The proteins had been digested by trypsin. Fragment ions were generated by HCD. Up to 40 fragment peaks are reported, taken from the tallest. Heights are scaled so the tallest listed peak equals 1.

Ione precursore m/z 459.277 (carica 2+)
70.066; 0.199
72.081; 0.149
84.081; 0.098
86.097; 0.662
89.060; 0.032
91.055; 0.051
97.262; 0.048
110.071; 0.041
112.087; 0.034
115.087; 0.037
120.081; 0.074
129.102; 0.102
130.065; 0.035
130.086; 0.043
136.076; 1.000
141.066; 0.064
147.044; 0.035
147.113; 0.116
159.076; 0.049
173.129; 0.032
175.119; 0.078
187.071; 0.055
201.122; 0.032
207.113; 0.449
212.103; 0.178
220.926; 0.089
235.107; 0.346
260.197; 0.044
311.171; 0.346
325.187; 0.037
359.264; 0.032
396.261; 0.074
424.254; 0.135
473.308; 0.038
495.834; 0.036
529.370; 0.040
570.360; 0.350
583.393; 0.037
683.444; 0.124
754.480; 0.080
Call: YALPNVIK (99%)
Modified residues: none
Chemical formula: C44H72N10O11
Intensity explained: 82%
Neutral mass: 916.539 Da
Assignments: 147.113 is y1, 260.197 is y2, 359.264 is y3, 473.308 is y4, 570.360 is y5, 683.444 is y6, 754.480 is y7, 235.107 is b2, 129.102 is y1-H2O, 130.086 is y1-NH3, 207.113 is a2, 212.103 is internal PN, 311.171 is internal PNV, 325.187 is internal LPN, 424.254 is internal LPNV, 70.066 is immonium P, 72.081 is immonium V, 84.081 is immonium K-NH3, 86.097 is immonium L/I, 136.076 is immonium Y